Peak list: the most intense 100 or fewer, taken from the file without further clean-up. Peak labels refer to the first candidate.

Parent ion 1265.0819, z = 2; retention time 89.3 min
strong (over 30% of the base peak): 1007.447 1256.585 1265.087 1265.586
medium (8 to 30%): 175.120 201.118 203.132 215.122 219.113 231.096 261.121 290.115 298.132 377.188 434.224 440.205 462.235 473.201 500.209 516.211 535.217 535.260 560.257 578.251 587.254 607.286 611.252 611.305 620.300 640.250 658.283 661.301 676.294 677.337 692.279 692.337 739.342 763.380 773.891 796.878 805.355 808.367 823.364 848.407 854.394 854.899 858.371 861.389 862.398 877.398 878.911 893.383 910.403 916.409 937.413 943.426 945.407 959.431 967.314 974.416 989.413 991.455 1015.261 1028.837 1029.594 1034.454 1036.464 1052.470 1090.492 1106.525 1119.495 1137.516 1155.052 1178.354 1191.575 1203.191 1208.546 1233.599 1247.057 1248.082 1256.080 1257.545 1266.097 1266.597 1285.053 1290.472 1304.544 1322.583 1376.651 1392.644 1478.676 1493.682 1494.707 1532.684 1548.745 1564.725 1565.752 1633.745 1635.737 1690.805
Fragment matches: 175.12 y1; 692.34 y5; 763.38 y6; 1007.45 y8; 1106.53 y9; 1392.64 y12; 1493.68 y13; 1564.73 y14; 1635.74 y15; 676.29 b7; 823.36 b8; 1036.46 b11; 1137.52 b12; 1322.58 b14; 861.39 y7-NH3; 1191.58 y23-H2O++; 500.21 b5-H2O; 587.25 b6-H2O; 658.28 b7-H2O; 805.36 b8-H2O; 1119.50 b12-H2O; 1633.75 b17-H2O; 1256.08 parent-H2O++; 1265.09 parent++; 290.12 int MGT; 1256.59 parent-H2O++ iso1; 1265.59 parent++ iso1; 1266.10 parent++ iso2; 1266.60 parent++ iso3
Candidate sequences:
1. EVMGTSAFAAATGQTVEDALEM[Oxidation]QR (confidence 0.99)
Elemental formula: C104H169N29O40S2; Monoisotopic mass: 2528.1523 Da; Precursor error: -1.2 ppm; Intensity explained: 41%; Protein match: Poly(3-hydroxyalkanoate) polymerase subunit PhaE (phaE, I3R9Z3); Position in protein: 106-129; Organism: Haloferax mediterranei; Residues the ladder does not order: E1-A7, G13-Q14, E17-D18, L20-Q23

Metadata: Sample source (organism): Haloferax mediterranei ATCC 33500. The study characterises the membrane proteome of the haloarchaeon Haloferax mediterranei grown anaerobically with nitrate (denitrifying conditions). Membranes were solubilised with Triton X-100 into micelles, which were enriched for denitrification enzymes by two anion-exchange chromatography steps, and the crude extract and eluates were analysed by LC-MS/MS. Recorded for this sample: strain: R-4 (ATCC 33500); material: membrane fraction (detergent micelles); genotype: wild type; treatment: anaerobic with 50 mM nitrate (denitrifying); time: 6 days anaerobic incubation; medium: 20% salt water with 0.5% yeast extract; extract: Triton X-100 solubilised membrane proteins; method: reversed-phase peptide LC, positive ESI QTOF, Auto MS/MS. Protease: trypsin. These are CID spectra.